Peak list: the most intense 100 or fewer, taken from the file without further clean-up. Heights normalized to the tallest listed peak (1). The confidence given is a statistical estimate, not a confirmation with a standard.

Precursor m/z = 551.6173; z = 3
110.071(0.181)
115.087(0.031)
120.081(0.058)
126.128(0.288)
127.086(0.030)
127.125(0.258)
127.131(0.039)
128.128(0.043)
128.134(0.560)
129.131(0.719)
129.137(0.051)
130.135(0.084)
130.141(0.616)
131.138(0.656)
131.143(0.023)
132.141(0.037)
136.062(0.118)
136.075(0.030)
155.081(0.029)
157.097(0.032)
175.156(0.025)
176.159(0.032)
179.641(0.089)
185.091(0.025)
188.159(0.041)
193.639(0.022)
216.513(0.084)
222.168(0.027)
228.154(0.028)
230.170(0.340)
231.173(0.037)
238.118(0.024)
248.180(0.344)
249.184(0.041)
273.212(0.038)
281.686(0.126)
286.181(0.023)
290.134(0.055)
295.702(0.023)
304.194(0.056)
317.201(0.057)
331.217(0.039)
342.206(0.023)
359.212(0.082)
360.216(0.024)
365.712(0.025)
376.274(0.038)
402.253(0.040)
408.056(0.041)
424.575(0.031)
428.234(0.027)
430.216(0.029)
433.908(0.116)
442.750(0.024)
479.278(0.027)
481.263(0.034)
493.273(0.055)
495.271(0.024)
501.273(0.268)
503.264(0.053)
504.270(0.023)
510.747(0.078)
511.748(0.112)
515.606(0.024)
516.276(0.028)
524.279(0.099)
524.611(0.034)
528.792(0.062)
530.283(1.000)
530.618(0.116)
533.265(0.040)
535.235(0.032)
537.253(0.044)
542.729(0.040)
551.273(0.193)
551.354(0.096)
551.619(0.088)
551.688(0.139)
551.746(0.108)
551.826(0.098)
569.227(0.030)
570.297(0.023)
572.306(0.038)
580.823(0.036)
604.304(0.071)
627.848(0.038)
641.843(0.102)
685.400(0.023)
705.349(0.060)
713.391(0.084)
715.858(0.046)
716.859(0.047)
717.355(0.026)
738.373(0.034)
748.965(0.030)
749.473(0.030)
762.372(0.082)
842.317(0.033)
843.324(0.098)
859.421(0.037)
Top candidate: (tmt)-RM(ox)FGGPGTASRPSS, probability 90%
PTMs: a TMT 6/10/11-plex tag on the N-terminus and oxidation on M2
Molecular formula: C66[13C]4H114N21[15N]O22S
Monoisotopic mass: 1651.8303 Da
Bonds covered: 7 of 13
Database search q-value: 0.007
From protein: Vimentin (VIM, P08670)
Location: 13-26
Taxon: Homo sapiens
Measured neutral mass: 1651.830 Da
Order not fixed by the main ion series: M2-G5, S10-R11, P12-S14
Fragment matches: 120.081 imm F; 126.128 reporter; 127.125 reporter; 127.131 reporter; 128.128 reporter; 128.134 reporter; 129.131 reporter; 129.137 reporter; 130.135 reporter; 130.141 reporter; 131.138 reporter; 131.143 reporter; 132.141 reporter iso1; 193.639 b1++; 230.170 cleaved tag; 231.173 cleaved tag iso1; 290.134 y3; 430.216 y9++; 516.276 b2-NH3; 530.283 precursor-CH4SO+++; 530.618 precursor-CH4SO+++ iso1; 533.265 y5; 551.619 precursor+++; 604.304 y6; 705.349 y7; 762.372 y8; 859.421 y9

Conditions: Source organism: Homo sapiens. Recorded for this sample: strain: SK-MEL-2; material: melanoma cells. Digested with trypsin. Acquisition details: instrument Orbitrap Exploris 480, fragmentation HCD.